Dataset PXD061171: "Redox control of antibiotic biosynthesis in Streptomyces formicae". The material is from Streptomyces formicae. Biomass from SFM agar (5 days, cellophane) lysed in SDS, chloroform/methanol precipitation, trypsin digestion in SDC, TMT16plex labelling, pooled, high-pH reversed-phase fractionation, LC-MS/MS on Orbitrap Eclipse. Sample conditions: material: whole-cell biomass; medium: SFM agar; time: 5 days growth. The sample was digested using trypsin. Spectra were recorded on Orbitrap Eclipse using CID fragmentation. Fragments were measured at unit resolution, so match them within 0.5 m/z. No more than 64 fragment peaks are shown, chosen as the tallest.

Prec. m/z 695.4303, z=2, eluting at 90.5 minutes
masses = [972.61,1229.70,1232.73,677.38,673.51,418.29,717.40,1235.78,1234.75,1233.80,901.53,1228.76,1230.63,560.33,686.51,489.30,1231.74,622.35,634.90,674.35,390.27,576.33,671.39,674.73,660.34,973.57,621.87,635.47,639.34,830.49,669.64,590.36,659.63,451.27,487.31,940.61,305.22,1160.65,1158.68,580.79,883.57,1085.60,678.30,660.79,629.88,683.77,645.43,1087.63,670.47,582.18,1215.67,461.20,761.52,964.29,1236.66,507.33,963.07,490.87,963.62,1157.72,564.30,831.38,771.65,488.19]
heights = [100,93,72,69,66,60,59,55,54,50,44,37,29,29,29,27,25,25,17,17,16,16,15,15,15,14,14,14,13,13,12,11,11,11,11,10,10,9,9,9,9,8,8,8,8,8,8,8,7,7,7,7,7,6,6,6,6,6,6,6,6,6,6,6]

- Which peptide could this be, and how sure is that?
  (+304.21)-LAALPLGFAGR
Match confidence: secure, 99%
Competing matches: none close

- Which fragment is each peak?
  y10 (972.61), b4 (673.51), b1 (418.29), y7 (717.40), y9 (901.53), b3 (560.33), parent-H2O²⁺ (686.51), b2 (489.30), b4 isotope (674.35), a1 (390.27), y10 isotope (973.57), y8 (830.49), y9²⁺ (451.27), b7 (940.61), b9 (1158.68), b6 (883.57), a4 (645.43), b8 (1087.63), b10 (1215.67), a2 (461.20), y5 (507.33), y8 isotope (831.38)

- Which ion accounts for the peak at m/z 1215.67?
  m/z 1215.67 is b10: the first 10 residues (LAALPLGFAG), charge 1+.